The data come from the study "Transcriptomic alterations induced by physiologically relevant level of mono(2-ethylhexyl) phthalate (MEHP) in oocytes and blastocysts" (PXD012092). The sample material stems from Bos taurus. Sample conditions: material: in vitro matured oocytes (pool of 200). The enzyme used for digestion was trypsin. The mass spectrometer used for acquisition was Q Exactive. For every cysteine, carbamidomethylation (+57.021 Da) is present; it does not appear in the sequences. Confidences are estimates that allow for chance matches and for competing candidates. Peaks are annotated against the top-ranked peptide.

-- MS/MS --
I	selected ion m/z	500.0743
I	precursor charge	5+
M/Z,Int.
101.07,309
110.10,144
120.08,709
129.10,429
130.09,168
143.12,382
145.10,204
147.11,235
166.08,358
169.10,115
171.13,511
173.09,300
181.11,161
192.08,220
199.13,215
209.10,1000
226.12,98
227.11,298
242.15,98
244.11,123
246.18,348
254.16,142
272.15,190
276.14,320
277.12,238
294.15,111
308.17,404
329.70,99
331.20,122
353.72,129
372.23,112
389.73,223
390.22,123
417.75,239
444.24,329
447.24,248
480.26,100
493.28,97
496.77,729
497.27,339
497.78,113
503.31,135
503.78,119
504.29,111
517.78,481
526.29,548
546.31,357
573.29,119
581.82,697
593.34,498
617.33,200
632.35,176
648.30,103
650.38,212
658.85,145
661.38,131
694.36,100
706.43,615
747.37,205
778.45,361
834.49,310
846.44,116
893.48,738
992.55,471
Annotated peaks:
y1 +K 147.11
y2 +V 246.18
y7 778.45
y7++ 389.73
y8 +D 893.48
y8++ 447.24
y9 +V 992.55
y9++ 496.77
y10++ +V 546.31
y12++ +TA 632.35
b2 +AH 209.10
b3 +V 308.17
b7 661.38
b7++ 331.20
b9++ +PE 444.24
b10++ +F 517.78
b12++ +QA 617.33
y1-NH3 130.09
b11-NH3++ 573.29
b14-H2O++ 694.36
a2 181.11
immonium Q 101.07
immonium F 120.08
Call: AHVGKPAPEFQATAVVDGAFKEVK
Assignment confidence: very high
Other possibilities: none
Mods: none
Elemental formula: C114H178N30O33
Monoisotopic mass: 2495.3173 Da
Matched intensity: 46%
Cleavages seen: 12 of 23
Residues whose order the peaks leave open: A1-H2, G4-A7, P8-E9, Q11-A12, T13-A14, G18-E22